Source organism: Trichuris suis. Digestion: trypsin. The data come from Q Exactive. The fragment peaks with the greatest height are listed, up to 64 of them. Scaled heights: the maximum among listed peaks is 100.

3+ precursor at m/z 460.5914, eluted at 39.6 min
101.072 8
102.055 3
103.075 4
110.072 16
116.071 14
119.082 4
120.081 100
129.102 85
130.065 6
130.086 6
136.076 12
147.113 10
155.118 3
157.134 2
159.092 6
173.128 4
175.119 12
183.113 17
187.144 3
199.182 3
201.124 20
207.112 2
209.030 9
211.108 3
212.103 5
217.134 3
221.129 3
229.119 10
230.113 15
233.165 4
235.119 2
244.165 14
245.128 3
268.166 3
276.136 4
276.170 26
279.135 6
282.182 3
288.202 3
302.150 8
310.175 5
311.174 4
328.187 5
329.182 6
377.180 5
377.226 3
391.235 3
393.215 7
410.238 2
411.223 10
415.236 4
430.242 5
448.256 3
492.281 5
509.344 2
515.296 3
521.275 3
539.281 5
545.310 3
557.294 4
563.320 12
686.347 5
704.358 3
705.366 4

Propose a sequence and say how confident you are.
{"EVVTQFLATFKP": "secure"}

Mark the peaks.
101.072 Q immonium | 102.055 a1+ | 116.071 y1+ | 120.081 F immonium | 201.124 a2+ | 211.108 b2-H2O+ | 229.119 b2+ | 244.165 y2+ | 310.175 b3-H2O+ | 311.174 int. VTQ-H2O | 328.187 b3+ | 329.182 int. VTQ | 377.180 int. TQF | 391.235 y3+ | 411.223 b4-H2O+ | 448.256 int. ATFK | 492.281 y4+ | 539.281 b5-H2O+ | 545.310 y5-H2O+ | 557.294 b5+ | 563.320 y5+ | 686.347 b6-H2O+ | 704.358 b6+

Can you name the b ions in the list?
b2, b3, b5 and b6.